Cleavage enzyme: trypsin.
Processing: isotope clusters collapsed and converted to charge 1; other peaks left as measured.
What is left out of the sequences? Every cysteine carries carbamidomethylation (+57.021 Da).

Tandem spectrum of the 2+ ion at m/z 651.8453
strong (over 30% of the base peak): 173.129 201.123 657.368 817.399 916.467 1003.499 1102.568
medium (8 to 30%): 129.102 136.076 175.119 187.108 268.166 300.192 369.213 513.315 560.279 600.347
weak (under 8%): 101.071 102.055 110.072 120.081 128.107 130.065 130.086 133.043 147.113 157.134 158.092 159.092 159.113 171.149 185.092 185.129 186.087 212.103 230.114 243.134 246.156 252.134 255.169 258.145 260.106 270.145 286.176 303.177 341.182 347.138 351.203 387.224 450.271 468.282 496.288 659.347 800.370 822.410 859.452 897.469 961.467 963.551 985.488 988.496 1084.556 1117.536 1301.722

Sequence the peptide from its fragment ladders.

Given a precursor m/z of 651.8453 and a charge of 2+, the neutral mass equals 1301.676 Da.

From the C-terminus, the y series, with water plus one proton (19.018) as its origin:
y1 175.119: +156.101 = R
y2 303.177: +128.058 = Q
y4 513.315: +210.138 = a gap that may be L/I + P (this step gives no order)
y5 600.347: +87.032 = S
y6 657.368: +57.021 = G
y7 817.399: +160.031 = C(+57.02)
y8 916.467: +99.068 = V
y9 1003.499: +87.032 = S
y10 1102.568: +99.069 = V
From the last y ion to the whole peptide (MH+): 200.12 = a gap that may be L/I + S, or T + V (this step gives no order)

The b-ion series, read from the N-terminus, with a start of 1.007 (one proton):
b2 201.123: +200.116 = a gap that may be L/I + S, or T + V (this step gives no order)
b3 300.192: +99.069 = V
b4 387.224: +87.032 = S

These singly charged ions give only part of the sequence: <200.116>VSVCGS<210.138>QR.

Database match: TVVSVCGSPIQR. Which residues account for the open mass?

TV weighs 200.116, for the gap of 200.116.
PI weighs 210.137, for the gap of 210.138.
Total: 1301.676 Da calculated, 1301.676 Da from the precursor.

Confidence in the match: 99%
Ions assigned:
  175.119 y1
  303.177 y2
  513.315 y4
  600.347 y5
  657.368 y6
  817.399 y7
  916.467 y8
  1003.499 y9
  1102.568 y10
  201.123 b2
  300.192 b3
  387.224 b4
  158.092 y1-17
  496.288 y4-17
  800.370 y7-17
  985.488 y9-18
  1084.556 y10-18
  369.213 b4-18
  468.282 b5-18
  173.129 a2
  159.113 internal VS-28
  185.092 internal SP
  187.108 internal VS
  260.106 internal VC
  268.166 internal VVS-18
  286.176 internal VVS
  347.138 internal SVC
  101.071 Q immonium
  133.043 C(cam) immonium